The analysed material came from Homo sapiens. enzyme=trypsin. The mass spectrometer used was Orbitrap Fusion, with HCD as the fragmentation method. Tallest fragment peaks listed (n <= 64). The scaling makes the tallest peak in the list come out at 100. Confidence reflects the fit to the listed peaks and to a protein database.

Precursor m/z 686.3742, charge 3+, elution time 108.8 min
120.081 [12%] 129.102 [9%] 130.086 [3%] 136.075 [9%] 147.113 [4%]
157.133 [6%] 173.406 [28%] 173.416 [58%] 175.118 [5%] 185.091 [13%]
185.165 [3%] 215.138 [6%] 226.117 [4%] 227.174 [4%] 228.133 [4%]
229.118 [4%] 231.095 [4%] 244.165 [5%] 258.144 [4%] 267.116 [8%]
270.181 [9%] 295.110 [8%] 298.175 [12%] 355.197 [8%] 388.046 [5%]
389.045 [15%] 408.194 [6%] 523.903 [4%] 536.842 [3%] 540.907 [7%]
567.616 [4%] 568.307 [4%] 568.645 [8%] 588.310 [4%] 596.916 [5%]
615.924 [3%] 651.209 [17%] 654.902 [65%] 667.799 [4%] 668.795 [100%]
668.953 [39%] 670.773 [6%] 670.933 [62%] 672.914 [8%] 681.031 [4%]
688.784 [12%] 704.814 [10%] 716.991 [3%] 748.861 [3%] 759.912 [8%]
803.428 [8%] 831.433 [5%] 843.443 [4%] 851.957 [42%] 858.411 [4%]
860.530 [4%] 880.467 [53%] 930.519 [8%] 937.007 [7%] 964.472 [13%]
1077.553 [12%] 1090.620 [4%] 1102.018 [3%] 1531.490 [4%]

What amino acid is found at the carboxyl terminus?
Lysine (K)

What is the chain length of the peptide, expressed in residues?
19 residues.

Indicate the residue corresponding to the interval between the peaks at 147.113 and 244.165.
Between the peaks lies a gap of 97.052, matching proline (P), for which the residue mass is 97.053.

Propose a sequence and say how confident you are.
1. (ac)-AALGPSSQNVTEYVVRVPK - 0.99

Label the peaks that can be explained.
y1-H2O 129.102; y1-NH3 130.086; imm Y 136.075; y1 147.113; b2 185.091; y2 244.165; a3 270.181; b3 298.175; b4 355.197; y13++ 759.912; y14++ 803.428; y15-NH3++ 843.443; y15++ 851.957; y7 860.530; y16++ 880.467; y17++ 937.007; y9 1090.620

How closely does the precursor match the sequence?
The mass error is +2.7 ppm, as the calculated m/z is 686.3724.

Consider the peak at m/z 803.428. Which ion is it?
Peak m/z 803.428 -> y14++: the last 14 residues (SSQNVTEYVVRVPK), charge 2+.

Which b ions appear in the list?
b2, b3 and b4.

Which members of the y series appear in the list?
y1, y2, y7, y9, y13, y14, y15, y16 and y17.